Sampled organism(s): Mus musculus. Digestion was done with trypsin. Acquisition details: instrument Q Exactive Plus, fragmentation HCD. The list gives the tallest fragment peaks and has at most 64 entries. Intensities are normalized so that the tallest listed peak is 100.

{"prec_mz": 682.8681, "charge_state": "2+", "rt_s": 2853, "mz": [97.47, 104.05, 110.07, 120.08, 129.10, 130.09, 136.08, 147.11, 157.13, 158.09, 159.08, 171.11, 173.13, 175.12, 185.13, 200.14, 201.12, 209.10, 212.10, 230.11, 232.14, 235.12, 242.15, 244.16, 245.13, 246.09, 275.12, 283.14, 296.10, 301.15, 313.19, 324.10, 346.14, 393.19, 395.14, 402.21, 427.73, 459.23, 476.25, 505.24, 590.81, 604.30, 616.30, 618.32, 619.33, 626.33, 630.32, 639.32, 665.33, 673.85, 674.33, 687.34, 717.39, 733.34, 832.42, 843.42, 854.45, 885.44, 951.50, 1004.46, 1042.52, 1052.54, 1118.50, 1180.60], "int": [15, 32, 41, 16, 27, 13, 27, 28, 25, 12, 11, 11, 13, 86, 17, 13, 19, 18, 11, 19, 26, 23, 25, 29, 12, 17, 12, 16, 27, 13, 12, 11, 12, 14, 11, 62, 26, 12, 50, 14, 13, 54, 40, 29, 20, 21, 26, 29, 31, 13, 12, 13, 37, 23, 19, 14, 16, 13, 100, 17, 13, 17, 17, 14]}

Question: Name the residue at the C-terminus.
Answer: Residue: arginine (R).

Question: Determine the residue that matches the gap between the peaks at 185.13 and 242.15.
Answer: Between the peaks lies a gap of 57.02, matching glycine (G), for which the residue mass is 57.02.

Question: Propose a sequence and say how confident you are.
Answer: IAGATPHITAAEGR - firm, 99%

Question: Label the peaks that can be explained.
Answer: 175.12 is y1; 232.14 is y2; 604.30 is y6; 717.39 is y7; 854.45 is y8; 427.73 is y8^2; 951.50 is y9; 476.25 is y9^2; 1052.54 is y10; 1180.60 is y12; 590.81 is y12^2; 626.33 is y13^2; 185.13 is b2; 242.15 is b3; 313.19 is b4; 158.09 is y1-17; 157.13 is a2; 673.85 is precursor-18^2; 212.10 is int GAT-18; 230.11 is int GAT; 235.12 is int PH; 301.15 is int AGAT; 110.07 is Imm-H

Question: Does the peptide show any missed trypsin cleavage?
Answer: No, none.

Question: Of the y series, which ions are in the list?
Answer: y1, y2, y6, y7, y8, y9, y10, y12 and y13.

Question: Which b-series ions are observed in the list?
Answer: b2, b3 and b4.

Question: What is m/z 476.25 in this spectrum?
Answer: m/z 476.25 represents y9^2, namely the last 9 residues (PHITAAEGR), charge 2+.